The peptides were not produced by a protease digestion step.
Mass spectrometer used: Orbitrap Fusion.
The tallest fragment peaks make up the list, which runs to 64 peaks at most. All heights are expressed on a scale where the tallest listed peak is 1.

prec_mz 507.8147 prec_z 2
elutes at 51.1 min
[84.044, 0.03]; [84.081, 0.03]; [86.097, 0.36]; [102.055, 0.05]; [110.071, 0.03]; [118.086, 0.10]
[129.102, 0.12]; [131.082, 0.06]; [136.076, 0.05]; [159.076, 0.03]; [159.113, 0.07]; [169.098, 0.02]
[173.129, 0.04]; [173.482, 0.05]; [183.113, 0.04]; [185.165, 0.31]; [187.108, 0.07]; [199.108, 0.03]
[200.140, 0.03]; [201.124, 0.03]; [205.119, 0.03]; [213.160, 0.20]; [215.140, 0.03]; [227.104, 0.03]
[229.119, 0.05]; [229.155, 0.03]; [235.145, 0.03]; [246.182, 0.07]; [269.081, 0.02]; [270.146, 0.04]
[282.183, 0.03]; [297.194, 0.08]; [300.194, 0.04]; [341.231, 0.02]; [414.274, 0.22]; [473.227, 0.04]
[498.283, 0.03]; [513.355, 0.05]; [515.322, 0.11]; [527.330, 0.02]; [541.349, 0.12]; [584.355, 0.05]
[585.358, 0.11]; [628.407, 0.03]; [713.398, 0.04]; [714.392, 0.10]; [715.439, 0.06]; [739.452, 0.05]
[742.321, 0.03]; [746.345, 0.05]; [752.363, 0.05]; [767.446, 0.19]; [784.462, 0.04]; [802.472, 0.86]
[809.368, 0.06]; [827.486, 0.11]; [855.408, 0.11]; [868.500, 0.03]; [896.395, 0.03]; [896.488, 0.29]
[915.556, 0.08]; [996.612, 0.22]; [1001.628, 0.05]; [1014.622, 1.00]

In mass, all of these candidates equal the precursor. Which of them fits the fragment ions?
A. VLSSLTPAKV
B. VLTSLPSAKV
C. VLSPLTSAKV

Select A (VLSSLTPAKV). Matched ions (b and y): 10 for A, 5 for B and 7 for C.

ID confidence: firm
Fragment ions:
| m/z | ion |
|---|---|
| 1014.622 | parent |
| 802.472 | y(8) |
| 86.097 | imm(L/I) |
| 185.165 | a(2) |
| 414.274 | y(4) |
| 213.160 | b(2) |
| 515.322 | y(5) |
| 118.086 | y(1) |
| 297.194 | PAK internal |
| 915.556 | y(9) |
| 246.182 | y(2) |
| 715.439 | y(7) |
| 300.194 | b(3) |
| 270.146 | TPA internal |
| 784.462 | y(8)-H2O |
| 84.081 | imm(K-NH3) |
| 628.407 | y(6) |
| 229.155 | y(2)-NH3 |
| 282.183 | b(3)-H2O |